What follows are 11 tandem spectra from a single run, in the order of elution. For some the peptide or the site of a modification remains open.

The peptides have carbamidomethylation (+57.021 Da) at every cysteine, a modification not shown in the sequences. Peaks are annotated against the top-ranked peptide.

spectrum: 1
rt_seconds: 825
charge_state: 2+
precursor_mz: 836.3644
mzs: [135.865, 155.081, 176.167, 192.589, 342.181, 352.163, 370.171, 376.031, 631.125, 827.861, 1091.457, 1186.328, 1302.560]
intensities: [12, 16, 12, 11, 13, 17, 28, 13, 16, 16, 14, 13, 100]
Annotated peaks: y10 = 1091.46, y12 = 1302.56, b2 = 155.08, b4 = 370.17, b4-H2O = 352.16, precursor-NH3^2 = 827.86
Likeliest peptide: PGSQPNSEEQAGGEER (confidence 0.60)
Measured neutral mass: 1670.714 Da

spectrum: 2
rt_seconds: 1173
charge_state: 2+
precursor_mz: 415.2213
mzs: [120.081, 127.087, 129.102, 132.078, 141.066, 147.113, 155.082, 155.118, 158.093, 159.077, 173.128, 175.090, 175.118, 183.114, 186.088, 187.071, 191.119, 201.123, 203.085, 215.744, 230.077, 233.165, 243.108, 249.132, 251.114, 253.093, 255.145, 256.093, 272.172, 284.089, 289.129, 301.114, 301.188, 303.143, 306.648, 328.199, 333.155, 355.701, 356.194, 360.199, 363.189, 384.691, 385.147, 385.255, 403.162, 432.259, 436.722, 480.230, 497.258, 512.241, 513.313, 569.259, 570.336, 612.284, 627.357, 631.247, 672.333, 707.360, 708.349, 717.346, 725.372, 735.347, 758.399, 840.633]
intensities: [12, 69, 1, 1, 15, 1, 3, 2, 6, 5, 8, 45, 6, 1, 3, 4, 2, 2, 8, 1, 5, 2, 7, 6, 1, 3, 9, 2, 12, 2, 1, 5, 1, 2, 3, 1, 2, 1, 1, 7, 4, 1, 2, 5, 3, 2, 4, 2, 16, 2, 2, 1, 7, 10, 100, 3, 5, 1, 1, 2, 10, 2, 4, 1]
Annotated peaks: y1 = 175.12, y2 = 272.17, y3 = 385.26, y4 = 513.31, y5 = 570.34, y6 = 627.36, y7 = 758.40, b2 = 203.09, y1-NH3 = 158.09, y2-NH3 = 255.15, a2 = 175.09, int GQ = 186.09, int GGQ = 243.11, int GGQI = 356.19
Likeliest peptide: AMGGQIPR (confidence 0.99)
Formula: C34H60N12O10S | Calculated monoisotopic mass: 828.4276 Da | Taxon: Escherichia coli | Measured neutral mass: 828.428 Da

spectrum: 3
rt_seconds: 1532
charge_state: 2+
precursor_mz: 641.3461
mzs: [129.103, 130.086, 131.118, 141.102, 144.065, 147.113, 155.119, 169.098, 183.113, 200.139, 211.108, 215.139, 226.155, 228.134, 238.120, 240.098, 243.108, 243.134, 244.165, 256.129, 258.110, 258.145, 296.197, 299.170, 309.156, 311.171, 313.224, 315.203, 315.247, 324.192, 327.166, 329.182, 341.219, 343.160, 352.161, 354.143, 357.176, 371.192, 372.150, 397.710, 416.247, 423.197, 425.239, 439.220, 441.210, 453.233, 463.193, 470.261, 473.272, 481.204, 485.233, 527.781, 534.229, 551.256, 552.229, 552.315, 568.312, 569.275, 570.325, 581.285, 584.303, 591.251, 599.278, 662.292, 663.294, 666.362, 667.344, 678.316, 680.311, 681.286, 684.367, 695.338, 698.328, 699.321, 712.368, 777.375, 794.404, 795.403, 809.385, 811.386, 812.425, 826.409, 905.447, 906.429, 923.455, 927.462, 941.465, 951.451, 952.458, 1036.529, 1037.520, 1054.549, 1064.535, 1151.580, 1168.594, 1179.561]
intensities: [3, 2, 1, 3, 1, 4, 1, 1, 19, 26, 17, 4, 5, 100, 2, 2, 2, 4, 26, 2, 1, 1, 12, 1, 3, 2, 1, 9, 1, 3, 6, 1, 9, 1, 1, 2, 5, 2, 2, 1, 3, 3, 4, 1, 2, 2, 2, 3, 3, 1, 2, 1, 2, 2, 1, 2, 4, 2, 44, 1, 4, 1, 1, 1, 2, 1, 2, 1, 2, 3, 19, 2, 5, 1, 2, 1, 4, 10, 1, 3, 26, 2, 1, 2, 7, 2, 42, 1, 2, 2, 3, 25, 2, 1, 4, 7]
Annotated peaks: none made
Likeliest peptide: unknown
Measured neutral mass: 1280.678 Da

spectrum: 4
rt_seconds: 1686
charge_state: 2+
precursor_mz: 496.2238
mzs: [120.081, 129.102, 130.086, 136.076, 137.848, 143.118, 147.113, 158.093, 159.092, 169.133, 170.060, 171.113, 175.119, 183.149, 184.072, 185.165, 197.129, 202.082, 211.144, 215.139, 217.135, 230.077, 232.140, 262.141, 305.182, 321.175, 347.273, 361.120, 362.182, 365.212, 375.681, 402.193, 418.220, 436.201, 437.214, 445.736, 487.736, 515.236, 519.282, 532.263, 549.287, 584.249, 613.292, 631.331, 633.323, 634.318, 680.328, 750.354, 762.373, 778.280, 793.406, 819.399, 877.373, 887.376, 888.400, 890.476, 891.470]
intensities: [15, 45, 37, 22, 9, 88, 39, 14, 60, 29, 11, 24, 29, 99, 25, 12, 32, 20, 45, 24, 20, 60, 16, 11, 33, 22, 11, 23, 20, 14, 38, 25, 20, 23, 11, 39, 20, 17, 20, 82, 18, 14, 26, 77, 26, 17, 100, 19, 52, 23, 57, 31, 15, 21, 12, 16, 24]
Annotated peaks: y1 = 175.12, y2 = 232.14, y3 = 418.22, y4 = 532.26, y5 = 631.33, y6 = 762.37, b2 = 230.08, b3 = 361.12, y1-NH3 = 158.09, y4-NH3 = 515.24, a2 = 202.08, imm(W) = 159.09
Likeliest peptide: NDMVNWGR (confidence 0.99)
Formula: C41H62N14O13S | Calculated monoisotopic mass: 990.4341 Da | Taxon: Escherichia coli | Measured neutral mass: 990.433 Da

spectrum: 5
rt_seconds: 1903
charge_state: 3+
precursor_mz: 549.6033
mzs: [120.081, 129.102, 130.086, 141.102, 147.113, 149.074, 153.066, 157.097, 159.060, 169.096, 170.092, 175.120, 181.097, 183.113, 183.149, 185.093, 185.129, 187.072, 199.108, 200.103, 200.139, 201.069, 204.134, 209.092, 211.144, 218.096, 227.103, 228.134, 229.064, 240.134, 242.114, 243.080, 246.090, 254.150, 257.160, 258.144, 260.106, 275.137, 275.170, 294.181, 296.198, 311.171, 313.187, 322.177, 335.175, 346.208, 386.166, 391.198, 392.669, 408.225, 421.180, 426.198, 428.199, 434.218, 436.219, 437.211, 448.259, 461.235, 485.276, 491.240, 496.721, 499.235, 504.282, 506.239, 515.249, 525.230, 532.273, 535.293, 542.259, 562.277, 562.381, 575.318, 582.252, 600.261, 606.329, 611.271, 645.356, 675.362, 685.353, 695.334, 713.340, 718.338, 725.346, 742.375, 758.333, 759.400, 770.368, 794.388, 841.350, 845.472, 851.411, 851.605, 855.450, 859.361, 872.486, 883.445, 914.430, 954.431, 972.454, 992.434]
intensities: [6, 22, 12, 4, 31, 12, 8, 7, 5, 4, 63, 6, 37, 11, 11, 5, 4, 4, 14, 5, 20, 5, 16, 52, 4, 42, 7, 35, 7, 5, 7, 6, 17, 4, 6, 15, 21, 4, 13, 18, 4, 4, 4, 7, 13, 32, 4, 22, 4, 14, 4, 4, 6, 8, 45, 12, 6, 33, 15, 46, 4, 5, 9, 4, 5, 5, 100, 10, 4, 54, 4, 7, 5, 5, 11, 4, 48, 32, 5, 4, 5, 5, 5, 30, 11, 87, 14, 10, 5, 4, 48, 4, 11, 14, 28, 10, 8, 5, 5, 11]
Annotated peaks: y1 = 175.12, y4 = 434.22, y5 = 491.24, y6 = 562.28, y7 = 675.36, y9 = 845.47, b2 = 260.11, b4 = 428.20, b9 = 859.36, b10 = 972.45, y15-H2O^2 = 685.35, b2-NH3 = 243.08, b9-H2O = 841.35, b10-H2O = 954.43
Likeliest peptide: MQPASEGTGIIAGGAMR (confidence 0.90)
Formula: C67H115N21O23S2 | Calculated monoisotopic mass: 1645.7916 Da | Taxon: Escherichia coli | Measured neutral mass: 1645.788 Da

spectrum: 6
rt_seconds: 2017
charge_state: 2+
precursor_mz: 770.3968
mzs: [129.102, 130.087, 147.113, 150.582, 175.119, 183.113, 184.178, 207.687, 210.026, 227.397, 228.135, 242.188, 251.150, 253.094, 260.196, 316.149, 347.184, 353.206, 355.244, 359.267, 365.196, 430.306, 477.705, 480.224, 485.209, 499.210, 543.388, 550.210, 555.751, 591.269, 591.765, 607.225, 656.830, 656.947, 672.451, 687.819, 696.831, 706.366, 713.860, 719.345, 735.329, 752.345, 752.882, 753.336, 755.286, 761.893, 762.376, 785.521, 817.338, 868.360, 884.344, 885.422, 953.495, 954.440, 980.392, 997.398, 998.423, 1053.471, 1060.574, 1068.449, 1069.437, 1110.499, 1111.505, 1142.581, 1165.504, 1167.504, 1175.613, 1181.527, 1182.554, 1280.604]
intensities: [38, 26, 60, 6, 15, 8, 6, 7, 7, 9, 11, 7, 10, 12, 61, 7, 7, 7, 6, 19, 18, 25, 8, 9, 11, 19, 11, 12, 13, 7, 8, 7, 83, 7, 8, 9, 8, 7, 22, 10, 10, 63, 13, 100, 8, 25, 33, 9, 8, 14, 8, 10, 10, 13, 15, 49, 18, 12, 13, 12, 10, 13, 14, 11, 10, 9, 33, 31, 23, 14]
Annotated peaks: y1 = 147.11, y2 = 260.20, y3 = 359.27, y4 = 430.31, y5 = 543.39, y7 = 785.52, y9 = 1060.57, y10 = 1175.61, y11^2 = 656.83, y12^2 = 713.86, b2 = 228.14, b3 = 365.20, b4 = 480.22, b6 = 755.29, b7 = 868.36, b8 = 997.40, b8^2 = 499.21, b9 = 1110.50, b9^2 = 555.75, b10 = 1181.53, b10^2 = 591.27, b11 = 1280.60, y1-H2O = 129.10, y1-NH3 = 130.09, y2-H2O = 242.19, b3-H2O = 347.18, b8-NH3 = 980.39, precursor-NH3^2 = 761.89, int HD = 253.09, b10^2 iso1 = 591.77, b9 iso1 = 1111.51
Likeliest peptide: INHDDCLEIAVLK (confidence 0.99)
Formula: C66H110N18O22S | Calculated monoisotopic mass: 1538.7763 Da | Taxon: Escherichia coli | Measured neutral mass: 1538.779 Da

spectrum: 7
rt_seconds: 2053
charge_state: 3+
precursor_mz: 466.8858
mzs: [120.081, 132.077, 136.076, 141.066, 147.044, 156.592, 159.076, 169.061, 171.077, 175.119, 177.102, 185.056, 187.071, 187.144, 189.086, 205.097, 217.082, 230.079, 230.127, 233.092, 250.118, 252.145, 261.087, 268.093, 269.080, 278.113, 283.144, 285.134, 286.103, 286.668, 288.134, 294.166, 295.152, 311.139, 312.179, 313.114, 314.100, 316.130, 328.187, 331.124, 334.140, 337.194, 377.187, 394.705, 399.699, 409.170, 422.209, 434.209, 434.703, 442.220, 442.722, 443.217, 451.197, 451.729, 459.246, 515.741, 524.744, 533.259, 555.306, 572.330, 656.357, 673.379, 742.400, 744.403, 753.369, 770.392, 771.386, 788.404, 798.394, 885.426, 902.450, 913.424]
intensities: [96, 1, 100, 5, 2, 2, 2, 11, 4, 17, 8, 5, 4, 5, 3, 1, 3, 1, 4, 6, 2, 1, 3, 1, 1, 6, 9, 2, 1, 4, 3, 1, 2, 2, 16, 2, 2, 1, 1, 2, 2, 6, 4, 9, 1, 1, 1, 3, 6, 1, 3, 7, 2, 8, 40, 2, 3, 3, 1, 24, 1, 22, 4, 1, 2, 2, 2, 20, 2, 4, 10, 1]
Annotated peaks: y1 = 175.12, y2 = 312.18, y2^2 = 156.59, y3 = 459.25, y3^2 = 230.13, y4 = 572.33, y4^2 = 286.67, y5 = 673.38, y5^2 = 337.19, y6 = 788.40, y6^2 = 394.71, y7 = 902.45, y7^2 = 451.73, y8^2 = 533.26, b2 = 187.07, b3 = 334.14, y2-H2O = 294.17, y2-NH3 = 295.15, y3-NH3 = 442.22, y4-NH3 = 555.31, y5-NH3 = 656.36, y5-H2O^2 = 328.19, y6-H2O = 770.39, y6-NH3 = 771.39, y7-NH3 = 885.43, y7-H2O^2 = 442.72, y7-NH3^2 = 443.22, y8-NH3^2 = 524.74, b2-H2O = 169.06, b3-H2O = 316.13, a2 = 159.08, int GF-CO = 177.10, int N[+0.9840]T-CO = 189.09, int GF = 205.10, int N[+0.9840]T = 217.08, int NN[+0.9840] = 230.08, int YN-CO = 250.12, int YN = 278.11, int FY-CO = 283.14, int FH = 285.13, int FY = 311.14, int NN[+0.9840]T-H2O = 313.11, int NN[+0.9840]T = 331.12, imm(F) = 120.08, imm(Y) = 136.08
Likeliest peptide: EGFYNN[+0.9840]TIFHR (confidence 0.99)
Formula: C64H87N17O19 | Calculated monoisotopic mass: 1397.6364 Da | Taxon: Escherichia coli | Measured neutral mass: 1397.636 Da

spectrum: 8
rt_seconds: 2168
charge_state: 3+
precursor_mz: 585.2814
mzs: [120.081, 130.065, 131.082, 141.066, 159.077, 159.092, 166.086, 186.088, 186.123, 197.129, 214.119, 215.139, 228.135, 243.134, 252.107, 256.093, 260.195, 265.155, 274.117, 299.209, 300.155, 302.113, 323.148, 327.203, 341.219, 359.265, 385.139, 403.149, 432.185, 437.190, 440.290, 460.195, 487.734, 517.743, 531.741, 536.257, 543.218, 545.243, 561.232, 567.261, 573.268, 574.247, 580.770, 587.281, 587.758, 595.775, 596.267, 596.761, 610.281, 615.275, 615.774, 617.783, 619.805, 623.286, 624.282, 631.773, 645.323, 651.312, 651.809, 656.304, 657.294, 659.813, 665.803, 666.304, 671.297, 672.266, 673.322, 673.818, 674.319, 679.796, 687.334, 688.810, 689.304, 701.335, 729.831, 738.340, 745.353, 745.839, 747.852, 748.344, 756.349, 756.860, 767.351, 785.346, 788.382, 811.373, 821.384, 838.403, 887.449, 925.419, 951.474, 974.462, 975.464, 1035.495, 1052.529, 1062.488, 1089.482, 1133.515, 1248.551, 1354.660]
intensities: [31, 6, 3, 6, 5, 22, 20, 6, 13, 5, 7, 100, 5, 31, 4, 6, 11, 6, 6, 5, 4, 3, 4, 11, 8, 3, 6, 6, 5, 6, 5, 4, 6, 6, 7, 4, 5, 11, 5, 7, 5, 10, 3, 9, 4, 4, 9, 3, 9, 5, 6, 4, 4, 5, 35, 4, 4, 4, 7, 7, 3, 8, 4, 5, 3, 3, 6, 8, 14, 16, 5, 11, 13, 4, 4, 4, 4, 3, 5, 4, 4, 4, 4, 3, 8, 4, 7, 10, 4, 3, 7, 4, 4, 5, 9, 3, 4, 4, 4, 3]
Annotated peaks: y1 = 166.09, y2 = 265.16, y6 = 701.34, y7 = 838.40, y8 = 951.47, y9 = 1052.53, y10^2 = 619.81, y13^2 = 756.35, b2 = 243.13, b3 = 300.16, b13^2 = 745.35, y13-NH3^2 = 747.85, b7-H2O = 785.35, b9-H2O = 1035.50, a2 = 215.14, int NHA = 323.15, int EGTD = 403.15, int NHAN = 437.19, imm(F) = 120.08, imm(W) = 159.09
Likeliest peptide: LEGTDWTIHNHANVF (confidence 0.99)
Formula: C79H112N22O24 | Calculated monoisotopic mass: 1752.8220 Da | Taxon: Escherichia coli | Measured neutral mass: 1752.822 Da

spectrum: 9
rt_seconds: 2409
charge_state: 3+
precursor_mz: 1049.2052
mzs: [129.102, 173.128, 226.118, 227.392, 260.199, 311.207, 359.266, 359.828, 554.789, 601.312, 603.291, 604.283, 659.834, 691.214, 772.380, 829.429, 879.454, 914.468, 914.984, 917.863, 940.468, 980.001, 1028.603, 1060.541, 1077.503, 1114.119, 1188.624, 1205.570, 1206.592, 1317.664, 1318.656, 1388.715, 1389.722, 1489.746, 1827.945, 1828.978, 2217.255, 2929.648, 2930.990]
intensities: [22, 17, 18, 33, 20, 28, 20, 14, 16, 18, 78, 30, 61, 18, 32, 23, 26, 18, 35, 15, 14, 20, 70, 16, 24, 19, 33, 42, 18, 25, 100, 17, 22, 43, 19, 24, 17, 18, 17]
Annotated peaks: y2 = 260.20, y3 = 359.27, y9 = 1028.60, y10 = 1188.62, y11 = 1317.66, y12 = 1388.72, y13 = 1489.75, y17 = 1827.95, y17^2 = 914.47, b9 = 940.47, b10 = 1077.50, b11 = 1205.57, b11^2 = 603.29, b12 = 1318.66, b12^2 = 659.83, b15^2 = 772.38, b17^2 = 879.45, b18^2 = 914.98, y1-H2O = 129.10, a2 = 173.13, int PAG = 226.12, y12 iso1 = 1389.72
Likeliest peptide: SLGFSHPVDHQLPAGITAECPTQTEIVLK (confidence 0.90)
Formula: C139H221N37O44S | Calculated monoisotopic mass: 3144.5914 Da | Taxon: Escherichia coli | Measured neutral mass: 3144.594 Da

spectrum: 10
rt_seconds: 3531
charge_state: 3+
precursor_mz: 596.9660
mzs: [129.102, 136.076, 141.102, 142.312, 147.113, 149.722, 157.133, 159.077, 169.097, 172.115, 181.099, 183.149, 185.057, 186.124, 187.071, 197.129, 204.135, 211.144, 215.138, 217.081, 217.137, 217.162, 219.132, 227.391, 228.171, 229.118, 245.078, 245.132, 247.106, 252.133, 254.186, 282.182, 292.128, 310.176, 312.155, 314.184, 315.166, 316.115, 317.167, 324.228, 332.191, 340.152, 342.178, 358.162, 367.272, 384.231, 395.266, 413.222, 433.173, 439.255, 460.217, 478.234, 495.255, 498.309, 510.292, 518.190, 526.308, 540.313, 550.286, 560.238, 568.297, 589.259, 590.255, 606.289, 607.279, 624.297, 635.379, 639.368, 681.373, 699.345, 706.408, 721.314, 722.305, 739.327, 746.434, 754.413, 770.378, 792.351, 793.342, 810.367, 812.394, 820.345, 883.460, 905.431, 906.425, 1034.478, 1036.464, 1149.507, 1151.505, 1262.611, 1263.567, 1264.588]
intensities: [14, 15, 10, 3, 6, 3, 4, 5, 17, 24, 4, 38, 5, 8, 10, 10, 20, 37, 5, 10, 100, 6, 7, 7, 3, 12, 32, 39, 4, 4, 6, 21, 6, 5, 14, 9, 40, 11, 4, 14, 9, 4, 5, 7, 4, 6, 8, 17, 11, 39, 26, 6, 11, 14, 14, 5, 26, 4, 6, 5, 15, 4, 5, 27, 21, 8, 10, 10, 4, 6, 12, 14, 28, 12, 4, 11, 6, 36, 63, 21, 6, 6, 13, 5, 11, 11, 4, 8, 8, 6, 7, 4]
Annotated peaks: none made
Likeliest peptide: none found
Measured neutral mass: 1787.876 Da

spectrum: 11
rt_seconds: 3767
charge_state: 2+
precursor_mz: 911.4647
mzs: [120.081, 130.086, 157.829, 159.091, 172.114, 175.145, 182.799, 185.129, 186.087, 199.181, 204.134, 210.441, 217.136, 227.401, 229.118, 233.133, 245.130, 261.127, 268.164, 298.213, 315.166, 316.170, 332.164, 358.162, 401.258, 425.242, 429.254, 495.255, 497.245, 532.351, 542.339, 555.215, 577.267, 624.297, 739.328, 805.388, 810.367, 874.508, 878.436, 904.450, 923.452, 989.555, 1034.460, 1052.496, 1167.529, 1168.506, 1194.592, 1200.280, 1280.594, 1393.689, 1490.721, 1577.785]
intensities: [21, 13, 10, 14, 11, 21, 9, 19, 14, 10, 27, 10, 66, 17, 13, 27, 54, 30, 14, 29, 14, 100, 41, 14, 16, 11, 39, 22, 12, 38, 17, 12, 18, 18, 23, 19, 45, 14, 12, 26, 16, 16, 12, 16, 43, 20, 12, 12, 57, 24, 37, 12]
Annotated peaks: y2 = 204.13, y4 = 495.26, y5 = 624.30, y6 = 739.33, y7 = 810.37, y8 = 923.45, y9 = 1052.50, y10 = 1167.53, y11 = 1280.59, y12 = 1393.69, y14 = 1577.79, b2 = 245.13, b3 = 316.17, b4 = 429.25, b5 = 542.34, b13 = 1490.72, y1-NH3 = 130.09, y3-NH3 = 315.17, y9-H2O = 1034.46, a2 = 217.14, a4 = 401.26, int IA = 185.13, int QG = 186.09, int LD = 229.12, int IAL = 298.21, int LDE = 358.16
Likeliest peptide: MIALILDEIADEYQGK (confidence 0.75)
Measured neutral mass: 1820.915 Da

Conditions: Species listed for the study: Escherichia coli and Saccharomyces cerevisiae. Conditions of this sample: material: recombinant Trx-Pol32 RBM (aa 248-264) fusion protein expressed in E. coli; treatment: in vitro kinase reaction with TAP-tagged Cdc5. Protein digestion was performed with trypsin. Mass spectrometer Orbitrap Exploris 480, fragmentation HCD.